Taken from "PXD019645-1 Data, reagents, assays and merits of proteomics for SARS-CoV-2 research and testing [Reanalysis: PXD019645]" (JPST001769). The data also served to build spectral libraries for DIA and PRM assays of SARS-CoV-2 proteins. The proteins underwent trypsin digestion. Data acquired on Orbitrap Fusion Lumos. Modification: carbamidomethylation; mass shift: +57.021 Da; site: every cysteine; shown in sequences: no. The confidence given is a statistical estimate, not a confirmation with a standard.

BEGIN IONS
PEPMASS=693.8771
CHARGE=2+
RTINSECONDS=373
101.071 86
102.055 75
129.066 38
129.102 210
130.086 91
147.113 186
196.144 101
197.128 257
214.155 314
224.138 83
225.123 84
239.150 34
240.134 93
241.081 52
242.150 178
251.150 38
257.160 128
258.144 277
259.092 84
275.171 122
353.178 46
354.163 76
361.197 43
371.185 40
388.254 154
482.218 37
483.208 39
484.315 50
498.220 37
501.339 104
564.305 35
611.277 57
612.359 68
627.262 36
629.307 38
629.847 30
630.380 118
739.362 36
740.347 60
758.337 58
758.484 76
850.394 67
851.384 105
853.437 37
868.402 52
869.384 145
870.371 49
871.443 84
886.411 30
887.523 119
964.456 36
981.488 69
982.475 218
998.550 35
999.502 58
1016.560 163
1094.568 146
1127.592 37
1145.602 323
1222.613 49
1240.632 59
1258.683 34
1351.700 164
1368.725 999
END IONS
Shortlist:
* QLEEEKEILQK (0.99)
Elemental formula: C60H103N15O22
Calculated monoisotopic mass: 1385.7402 Da
Mass error: -0.4 ppm
Backbone bonds with an ion: 9 of 10
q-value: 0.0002
Measured neutral mass: 1385.740 Da
Residues whose order the peaks leave open: E5-K6
Peak assignments:
y1: 147.113
y2: 275.171
y3: 388.254
y4: 501.339
y5: 630.380
y7: 887.523
y8: 1016.560
y9: 1145.602
y10: 1258.683
y10^2: 629.847
b2: 242.150
b7: 886.411
b8: 999.502
b10: 1240.632
y1-H2O: 129.102
y1-NH3: 130.086
y2-H2O: 257.160
y2-NH3: 258.144
y4-NH3: 484.315
y8-H2O: 998.550
y9-H2O: 1127.592
y9-H2O^2: 564.305
b2-H2O: 224.138
b2-NH3: 225.123
b3-H2O: 353.178
b3-NH3: 354.163
b4-H2O: 482.218
b4-NH3: 483.208
b6-H2O: 739.362
b6-NH3: 740.347
b7-H2O: 868.402
b7-NH3: 869.384
b8-H2O: 981.488
b8-NH3: 982.475
b9-H2O: 1094.568
a1: 101.071
a2: 214.155
internal EE-H2O: 241.081
internal EE: 259.092
imm E: 102.055